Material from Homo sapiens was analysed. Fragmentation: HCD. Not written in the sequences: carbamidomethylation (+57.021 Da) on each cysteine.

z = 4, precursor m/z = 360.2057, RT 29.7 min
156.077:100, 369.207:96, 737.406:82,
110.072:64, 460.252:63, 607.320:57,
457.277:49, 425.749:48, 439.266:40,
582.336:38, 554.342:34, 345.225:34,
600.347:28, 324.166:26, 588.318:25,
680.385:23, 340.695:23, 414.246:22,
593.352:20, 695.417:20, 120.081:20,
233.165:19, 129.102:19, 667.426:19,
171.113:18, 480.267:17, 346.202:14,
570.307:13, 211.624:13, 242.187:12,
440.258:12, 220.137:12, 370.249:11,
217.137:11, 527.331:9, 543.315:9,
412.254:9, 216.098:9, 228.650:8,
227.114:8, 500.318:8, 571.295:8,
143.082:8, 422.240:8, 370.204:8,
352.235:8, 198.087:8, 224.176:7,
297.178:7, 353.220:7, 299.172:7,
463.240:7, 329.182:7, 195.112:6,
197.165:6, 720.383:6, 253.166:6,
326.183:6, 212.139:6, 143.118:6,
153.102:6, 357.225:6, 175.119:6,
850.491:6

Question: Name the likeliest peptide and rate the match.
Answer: KLQSMLGSLRPAH
P(correct): 99%
Not ruled out: none close

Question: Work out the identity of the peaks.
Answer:
immonium H 110.072
int. LG-CO 143.118
y1 156.077
int. LG 171.113
int. QS-H2O 198.087
int. QS 216.098
b4-H2O²⁺ 220.137
b2-H2O 224.176
y2 227.114
b2 242.187
y5²⁺ 297.178
y3 324.166
int. LQS 329.182
y6²⁺ 340.695
b3-H2O 352.235
b3-NH3 353.220
int. SLR 357.225
y7²⁺ 369.207
b3 370.249
int. GSLR 414.246
y8²⁺ 425.749
b4-H2O 439.266
b4 457.277
y4-NH3 463.240
y4 480.267
b5-H2O 570.307
b5-NH3 571.295
b5 588.318
y5 593.352
y6 680.385
y7-NH3 720.383
y7 737.406
y8 850.491

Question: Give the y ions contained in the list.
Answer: y1, y2, y3, y4, y5, y6, y7 and y8.

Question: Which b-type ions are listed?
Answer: b2, b3, b4 and b5.

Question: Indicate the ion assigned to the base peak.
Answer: m/z 156.077, ion y1, the last residue (H), charge 1+.

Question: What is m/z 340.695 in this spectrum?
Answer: The peak at m/z 340.695 comes from y6²⁺, that is, the last 6 residues (SLRPAH), charge 2+.